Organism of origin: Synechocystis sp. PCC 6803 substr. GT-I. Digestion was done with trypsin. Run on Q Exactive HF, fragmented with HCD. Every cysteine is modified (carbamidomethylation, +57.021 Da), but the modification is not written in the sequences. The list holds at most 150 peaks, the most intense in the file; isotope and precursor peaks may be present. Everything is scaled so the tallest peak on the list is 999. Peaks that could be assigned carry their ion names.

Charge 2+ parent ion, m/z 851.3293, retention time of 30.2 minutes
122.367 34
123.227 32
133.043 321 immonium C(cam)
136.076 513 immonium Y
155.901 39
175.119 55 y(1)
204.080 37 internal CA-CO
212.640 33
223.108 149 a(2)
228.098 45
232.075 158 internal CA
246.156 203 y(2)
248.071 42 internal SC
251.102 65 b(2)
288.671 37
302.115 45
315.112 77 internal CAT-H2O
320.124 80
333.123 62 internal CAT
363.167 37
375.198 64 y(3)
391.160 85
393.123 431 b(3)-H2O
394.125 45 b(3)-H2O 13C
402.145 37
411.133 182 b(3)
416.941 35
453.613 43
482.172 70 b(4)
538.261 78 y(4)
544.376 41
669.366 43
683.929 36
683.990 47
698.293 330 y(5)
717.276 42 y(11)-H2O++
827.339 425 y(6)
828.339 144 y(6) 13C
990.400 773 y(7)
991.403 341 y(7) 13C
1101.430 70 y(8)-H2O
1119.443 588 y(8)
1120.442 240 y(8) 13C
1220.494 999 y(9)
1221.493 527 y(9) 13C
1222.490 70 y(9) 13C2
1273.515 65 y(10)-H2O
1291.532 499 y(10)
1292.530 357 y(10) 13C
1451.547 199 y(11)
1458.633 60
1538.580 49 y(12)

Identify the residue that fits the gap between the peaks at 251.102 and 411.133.
The interval measures 160.031 and matches cysteine (C) with carbamidomethylation, residue mass 160.031.

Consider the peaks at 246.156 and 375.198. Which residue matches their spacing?
Gap 129.042: glutamate (E), residue mass 129.043.

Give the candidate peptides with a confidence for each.
YSCATEYECYEAR, 99%

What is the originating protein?
Flavin-dependent thymidylate synthase (thyX, P73053), residues 92 to 104.

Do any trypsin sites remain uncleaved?
Zero missed sites.